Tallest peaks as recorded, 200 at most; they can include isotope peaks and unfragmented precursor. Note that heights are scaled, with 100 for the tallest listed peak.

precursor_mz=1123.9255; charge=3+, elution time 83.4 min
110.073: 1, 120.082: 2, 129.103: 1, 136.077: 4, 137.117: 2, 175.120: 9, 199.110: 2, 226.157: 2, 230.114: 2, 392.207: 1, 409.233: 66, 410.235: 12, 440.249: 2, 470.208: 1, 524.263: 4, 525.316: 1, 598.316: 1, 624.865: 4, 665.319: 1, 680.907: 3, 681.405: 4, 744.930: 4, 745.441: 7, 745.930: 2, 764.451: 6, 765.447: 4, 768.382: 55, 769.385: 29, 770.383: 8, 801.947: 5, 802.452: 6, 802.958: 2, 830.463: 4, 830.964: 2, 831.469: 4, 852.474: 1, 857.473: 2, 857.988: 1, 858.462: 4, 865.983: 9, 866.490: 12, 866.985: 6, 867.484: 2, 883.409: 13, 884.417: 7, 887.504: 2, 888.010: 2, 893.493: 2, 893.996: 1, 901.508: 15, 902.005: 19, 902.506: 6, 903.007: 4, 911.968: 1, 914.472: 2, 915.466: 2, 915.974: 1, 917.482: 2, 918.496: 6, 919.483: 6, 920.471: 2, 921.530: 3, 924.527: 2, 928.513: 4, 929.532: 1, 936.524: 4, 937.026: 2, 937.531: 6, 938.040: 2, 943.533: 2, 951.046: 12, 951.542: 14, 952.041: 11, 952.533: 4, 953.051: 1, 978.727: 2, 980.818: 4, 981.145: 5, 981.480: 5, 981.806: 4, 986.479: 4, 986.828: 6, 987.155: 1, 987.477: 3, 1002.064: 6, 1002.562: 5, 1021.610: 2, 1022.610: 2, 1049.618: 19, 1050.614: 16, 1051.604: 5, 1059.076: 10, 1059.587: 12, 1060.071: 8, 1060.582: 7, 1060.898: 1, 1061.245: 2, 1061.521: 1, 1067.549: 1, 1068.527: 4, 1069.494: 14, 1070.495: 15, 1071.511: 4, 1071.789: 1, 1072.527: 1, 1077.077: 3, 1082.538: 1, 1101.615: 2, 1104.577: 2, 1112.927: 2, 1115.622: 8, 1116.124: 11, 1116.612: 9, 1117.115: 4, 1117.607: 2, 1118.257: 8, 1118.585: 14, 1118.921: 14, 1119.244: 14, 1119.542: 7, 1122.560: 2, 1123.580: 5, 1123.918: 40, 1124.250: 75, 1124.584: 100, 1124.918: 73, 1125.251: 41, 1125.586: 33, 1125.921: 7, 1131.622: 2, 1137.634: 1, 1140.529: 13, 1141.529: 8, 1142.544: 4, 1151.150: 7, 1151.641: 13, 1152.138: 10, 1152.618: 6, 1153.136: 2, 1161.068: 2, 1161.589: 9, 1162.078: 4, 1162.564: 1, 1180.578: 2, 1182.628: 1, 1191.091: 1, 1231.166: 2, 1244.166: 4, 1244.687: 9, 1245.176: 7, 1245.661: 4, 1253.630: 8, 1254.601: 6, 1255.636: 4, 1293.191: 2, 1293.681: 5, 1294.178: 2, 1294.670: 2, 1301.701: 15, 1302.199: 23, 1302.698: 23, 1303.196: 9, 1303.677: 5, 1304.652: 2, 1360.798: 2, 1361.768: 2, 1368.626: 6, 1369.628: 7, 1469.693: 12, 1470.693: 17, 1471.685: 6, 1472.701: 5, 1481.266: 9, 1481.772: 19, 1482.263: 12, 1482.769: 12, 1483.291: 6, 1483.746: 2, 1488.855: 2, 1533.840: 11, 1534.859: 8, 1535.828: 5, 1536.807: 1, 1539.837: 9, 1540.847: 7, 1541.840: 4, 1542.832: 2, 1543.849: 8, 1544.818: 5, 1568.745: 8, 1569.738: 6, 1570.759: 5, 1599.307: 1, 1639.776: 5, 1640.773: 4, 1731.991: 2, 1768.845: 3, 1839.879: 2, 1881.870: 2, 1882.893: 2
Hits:
1. KPGRLPDTALPTLQNGAAVTDLAWDPFDPHR (very strong, 98%)
Elemental formula: C151H233N43O45 | Theoretical neutral mass: 3368.7266 Da | Error: +8.3 ppm | Species: Homo sapiens
Peak assignments: parent+++ 13C2 1124.584, parent+++ 13C 1124.250, parent+++ 13C3 1124.918, y3 409.233, y6 768.382, parent+++ 1123.918, y6 13C 769.385, b25++ 13C 1302.199, b25++ 13C2 1302.698, b28++ 13C 1481.772, b10 1049.618, b18++ 13C 902.005, y12 13C 1470.693, b10 13C 1050.614, b25++ 1301.701, y8 13C 1070.495, b18++ 901.508, y8 1069.494, b19++ 13C 951.542, parent-NH3+++ 13C2 1118.921, parent-NH3+++ 13C 1118.585, y7 883.409, y9 1140.529, y12 1469.693, y3 13C 410.235, b17++ 13C 866.490, b21++ 13C 1059.587, b28++ 13C2 1482.263, b28++ 13C3 1482.769, b19++ 951.046, b19++ 13C2 952.041, b22++ 13C 1116.124, b21++ 1059.076, b17++ 865.983, b25++ 13C3 1303.196, y1 175.120, b28++ 1481.266, parent-NH3+++ 1118.257, y6 13C2 770.383, y9 13C 1141.529, y10 1253.630, b22++ 1115.622, y13 1568.745, b23++ 1151.150, y7 13C 884.417, y11 13C 1369.628, b7 764.451, y12 13C2 1471.685, b18++ 13C2 902.506, b15++ 13C 802.452, y13 13C 1569.738, b9-NH3 919.483, y11 1368.626, b17++ 13C2 866.985, y24++ 1303.677, y14 1639.776, y12 13C3 1472.701, b15++ 801.947, y14 13C 1640.773, b7 13C 765.447, b13++ 13C 681.405, b9 936.524, b18++ 13C3 903.007, b16++ 830.463, b24++ 1244.166, y4 524.263, b14++ 744.930, b13++ 680.907, b15++ 13C2 802.958, b2 226.157, b17++ 13C3 867.484, PTLQ internal 440.249, b25-NH3++ 1293.191, y17 1881.870, b17-NH3++ 857.473, y21++ 1161.068, b16++ 13C 830.964, b13 1360.798, b14 1488.855, imm(F) 120.082, PT internal 199.110, imm(H) 110.073, y3-NH3 392.207, b10++ 525.316, AWDP internal 470.208

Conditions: Species: Homo sapiens. Conditions of this sample: extract: whole proteome; method: triplex SILAC (light/medium/heavy), basic reversed-phase fractionation, Q Exactive; silac mix: light DMSO, medium lenalidomide 1 uM, heavy lenalidomide 10 uM; fraction: 19. Protease: trypsin. Frag. method: HCD.